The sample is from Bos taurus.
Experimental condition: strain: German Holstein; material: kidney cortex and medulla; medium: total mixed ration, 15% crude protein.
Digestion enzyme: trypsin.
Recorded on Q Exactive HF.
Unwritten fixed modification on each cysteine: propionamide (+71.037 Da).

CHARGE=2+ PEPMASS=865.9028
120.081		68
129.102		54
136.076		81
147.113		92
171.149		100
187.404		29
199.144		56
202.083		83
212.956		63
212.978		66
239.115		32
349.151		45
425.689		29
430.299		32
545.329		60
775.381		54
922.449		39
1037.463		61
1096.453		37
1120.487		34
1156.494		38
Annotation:
147.113  y1
430.299  y4
545.329  y5
775.381  y7
922.449  y8
1037.463  y9
199.144  b2
129.102  y1-H2O
171.149  a2
202.083  internal SN
349.151  internal SNF
120.081  immonium F
Best candidate: VVSNFM(ox)DFDDN(deam)GLLK - almost certain
Monoisotopic mass: 1729.7869 Da | Explained intensity: 64% | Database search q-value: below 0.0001